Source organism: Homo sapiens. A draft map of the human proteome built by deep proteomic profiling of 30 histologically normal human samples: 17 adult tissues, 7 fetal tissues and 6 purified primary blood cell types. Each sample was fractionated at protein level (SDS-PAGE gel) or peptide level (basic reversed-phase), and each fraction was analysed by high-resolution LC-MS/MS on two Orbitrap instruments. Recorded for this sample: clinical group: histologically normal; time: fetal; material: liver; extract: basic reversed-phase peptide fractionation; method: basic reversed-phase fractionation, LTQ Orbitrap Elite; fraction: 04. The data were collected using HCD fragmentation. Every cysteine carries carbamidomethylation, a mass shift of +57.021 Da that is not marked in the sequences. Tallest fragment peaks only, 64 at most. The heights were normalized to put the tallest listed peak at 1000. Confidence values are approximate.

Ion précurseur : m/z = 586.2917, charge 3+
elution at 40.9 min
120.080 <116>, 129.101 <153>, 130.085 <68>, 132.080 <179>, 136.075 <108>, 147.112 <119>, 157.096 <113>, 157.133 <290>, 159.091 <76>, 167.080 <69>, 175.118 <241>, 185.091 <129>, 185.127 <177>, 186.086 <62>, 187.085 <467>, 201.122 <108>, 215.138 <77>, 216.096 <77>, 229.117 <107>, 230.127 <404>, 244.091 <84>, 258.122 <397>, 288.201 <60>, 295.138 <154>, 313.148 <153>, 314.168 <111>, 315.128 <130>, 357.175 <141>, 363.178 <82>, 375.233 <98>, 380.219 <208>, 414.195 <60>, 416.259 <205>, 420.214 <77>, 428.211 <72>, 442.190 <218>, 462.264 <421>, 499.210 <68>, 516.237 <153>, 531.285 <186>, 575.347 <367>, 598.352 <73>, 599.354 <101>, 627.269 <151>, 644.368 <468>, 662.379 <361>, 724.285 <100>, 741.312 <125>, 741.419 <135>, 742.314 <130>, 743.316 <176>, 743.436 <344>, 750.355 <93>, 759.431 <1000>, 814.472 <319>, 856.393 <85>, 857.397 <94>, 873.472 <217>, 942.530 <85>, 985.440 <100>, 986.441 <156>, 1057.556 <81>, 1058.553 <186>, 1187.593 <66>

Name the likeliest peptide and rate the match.
#1 AWPSQEGQNPSLSSIR: confident, 99%

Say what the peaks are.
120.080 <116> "n/a", 129.101 <153> "n/a", 130.085 <68> "n/a", 132.080 <179> "n/a", 136.075 <108> "n/a", 147.112 <119> "n/a", 157.096 <113> "int PS-CO", 157.133 <290> "n/a", 159.091 <76> "immonium W", 167.080 <69> "int PS-H2O", 175.118 <241> "y_1", 185.091 <129> "int PS", 185.127 <177> "n/a", 186.086 <62> "int GQ", 187.085 <467> "n/a", 201.122 <108> "int SL", 215.138 <77> "n/a", 216.096 <77> "int SQ", 229.117 <107> "n/a", 230.127 <404> "a_2", 244.091 <84> "n/a", 258.122 <397> "b_2", 288.201 <60> "y_2", 295.138 <154> "int PSQ-H2O", 313.148 <153> "int PSQ", 314.168 <111> "n/a", 315.128 <130> "int QEG", 357.175 <141> "n/a", 363.178 <82> "n/a", 375.233 <98> "y_3", 380.219 <208> "y_7(2+)", 414.195 <60> "n/a", 416.259 <205> "n/a", 420.214 <77> "n/a", 428.211 <72> "n/a", 442.190 <218> "int PSQE", 462.264 <421> "y_4", 499.210 <68> "int PSQEG", 516.237 <153> "n/a", 531.285 <186> "n/a", 575.347 <367> "y_5", 598.352 <73> "n/a", 599.354 <101> "n/a", 627.269 <151> "int PSQEGQ", 644.368 <468> "y_6-H2O", 662.379 <361> "y_6", 724.285 <100> "n/a", 741.312 <125> "n/a", 741.419 <135> "y_7-H2O", 742.314 <130> "n/a", 743.316 <176> "n/a", 743.436 <344> "n/a", 750.355 <93> "n/a", 759.431 <1000> "y_7", 814.472 <319> "n/a", 856.393 <85> "n/a", 857.397 <94> "n/a", 873.472 <217> "y_8", 942.530 <85> "n/a", 985.440 <100> "n/a", 986.441 <156> "n/a", 1057.556 <81> "n/a", 1058.553 <186> "y_10", 1187.593 <66> "y_11"

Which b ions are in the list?
b2.

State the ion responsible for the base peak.
The peak at m/z 759.431 is the ion y_7, which here means the last 7 residues (PSLSSIR), charge 1+.

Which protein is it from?
Carbamoyl-phosphate synthase [ammonia], mitochondrial (CPS1, P31327), residues 1409 to 1424.